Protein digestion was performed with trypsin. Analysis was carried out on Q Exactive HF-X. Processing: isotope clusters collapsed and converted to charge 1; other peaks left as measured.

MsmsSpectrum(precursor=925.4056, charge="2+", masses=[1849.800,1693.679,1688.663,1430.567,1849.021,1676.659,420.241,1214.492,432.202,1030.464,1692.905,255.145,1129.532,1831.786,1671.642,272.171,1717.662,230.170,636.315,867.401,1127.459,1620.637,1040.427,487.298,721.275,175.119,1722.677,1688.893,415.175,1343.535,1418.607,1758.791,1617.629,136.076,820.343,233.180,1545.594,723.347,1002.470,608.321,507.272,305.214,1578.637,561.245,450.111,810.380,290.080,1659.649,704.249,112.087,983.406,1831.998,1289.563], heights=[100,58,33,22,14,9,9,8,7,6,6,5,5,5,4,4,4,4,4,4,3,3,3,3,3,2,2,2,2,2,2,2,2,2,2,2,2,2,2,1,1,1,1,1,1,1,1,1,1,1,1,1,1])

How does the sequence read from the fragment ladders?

In neutral form, the 2+ precursor at m/z 925.4056 has a mass of 1848.797 Da.

The y series goes from the C-terminus, and its starting value is water plus a proton (19.018):
y1 175.119: +156.101 = R
y2 272.171: +97.052 = P
y3 432.202: +160.031 = C(+57.02)
y4 561.245: +129.043 = E
y5 721.275: +160.030 = C(+57.02)
y6 820.343: +99.068 = V
y7 983.406: +163.063 = Y
y8 1040.427: +57.021 = G
y9 1127.459: +87.032 = S
y10 1214.492: +87.033 = S
y11 1343.535: +129.043 = E
y12 1430.567: +87.032 = S
Gap from the last y ion to MH+: 419.24 = D with the terminal +304.21

b ladder, starting at 1.007 for a proton, read from the N-terminus:
b1 420.241: +419.234 = D with the terminal +304.21
b2 507.272: +87.031 = S
b3 636.315: +129.043 = E
b4 723.347: +87.032 = S
b5 810.380: +87.033 = S
b6 867.401: +57.021 = G
b7 1030.464: +163.063 = Y
b8 1129.532: +99.068 = V
b9 1289.563: +160.031 = C(+57.02)
b10 1418.607: +129.044 = E
b11 1578.637: +160.030 = C(+57.02)
Remaining mass between the last b ion and MH+ - H2O: 253.16 = possibly P + R (order not shown)

So the match is (tmtpro)-DSESSGYVC(cam)EC(cam)PR, and its mass works out to 1848.794 Da.

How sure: 99%
Fragment annotation: 112.09 imm R-17, 136.08 imm Y, 175.12 y1, 255.15 y2-17, 272.17 y2, 305.21 tag ion, 415.18 y3-17, 420.24 b1, 432.20 y3, 450.11 internal C(cam)EC(cam), 507.27 b2, 561.25 y4, 608.32 a3, 636.32 b3, 704.25 y5-17, 721.28 y5, 723.35 b4, 810.38 b5, 820.34 y6, 867.40 b6, 983.41 y7, 1002.47 a7, 1030.46 b7, 1040.43 y8, 1127.46 y9, 1129.53 b8, 1214.49 y10, 1289.56 b9, 1343.54 y11, 1418.61 b10, 1430.57 y12, 1578.64 b11, 1849.80 p